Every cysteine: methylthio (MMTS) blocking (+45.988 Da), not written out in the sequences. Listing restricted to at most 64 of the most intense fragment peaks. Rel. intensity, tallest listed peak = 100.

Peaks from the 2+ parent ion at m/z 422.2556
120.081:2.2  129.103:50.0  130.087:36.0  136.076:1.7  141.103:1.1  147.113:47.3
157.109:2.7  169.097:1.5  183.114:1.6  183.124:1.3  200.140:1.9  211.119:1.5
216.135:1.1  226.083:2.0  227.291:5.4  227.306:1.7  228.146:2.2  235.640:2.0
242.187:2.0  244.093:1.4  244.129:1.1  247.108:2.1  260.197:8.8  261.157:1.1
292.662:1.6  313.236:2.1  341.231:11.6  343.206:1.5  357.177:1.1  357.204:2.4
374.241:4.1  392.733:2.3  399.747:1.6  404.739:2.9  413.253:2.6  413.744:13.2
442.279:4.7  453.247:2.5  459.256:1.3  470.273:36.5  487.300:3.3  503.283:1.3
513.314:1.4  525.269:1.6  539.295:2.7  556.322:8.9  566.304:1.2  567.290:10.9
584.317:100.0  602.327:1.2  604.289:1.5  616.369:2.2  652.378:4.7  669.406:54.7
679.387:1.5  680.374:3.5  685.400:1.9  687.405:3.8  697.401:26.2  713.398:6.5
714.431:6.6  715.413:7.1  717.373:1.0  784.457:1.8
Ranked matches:
1. RALENLK, 99%
Molecular formula: C36H66N12O11
Calculated mass: 842.4974 Da
Backbone bonds with an ion: 6 of 6
Observed mass: 842.497 Da
Marked peaks: {"129.103": "y_1-H2O", "130.087": "y_1-NH3", "147.113": "y_1", "211.119": "b_2-NH3", "226.083": "internal-EN-H2O", "228.146": "b_2", "235.640": "b_4++", "242.187": "y_2-H2O", "244.093": "internal-EN", "260.197": "y_2", "292.662": "b_5++", "313.236": "a_3", "341.231": "b_3", "357.177": "internal-LEN", "374.241": "y_3", "413.253": "prec-H2O++", "413.744": "prec-NH3++", "442.279": "a_4", "453.247": "b_4-NH3", "470.273": "b_4", "503.283": "y_4", "556.322": "a_5", "566.304": "b_5-H2O", "567.290": "b_5-NH3", "584.317": "b_5", "616.369": "y_5", "669.406": "a_6", "679.387": "b_6-H2O", "680.374": "b_6-NH3", "687.405": "y_6", "697.401": "b_6"}

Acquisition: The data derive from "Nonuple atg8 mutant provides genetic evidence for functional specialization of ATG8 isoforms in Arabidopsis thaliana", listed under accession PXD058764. Sample source (organism): Arabidopsis thaliana. Sample details: strain: Col-0; material: seedlings, 7-day-old; extract: streptavidin pull-down of biotinylated proteins, on-bead trypsin digest. The digest was prepared with trypsin. Peptides were fragmented with HCD and the spectra were recorded on Orbitrap Exploris 480.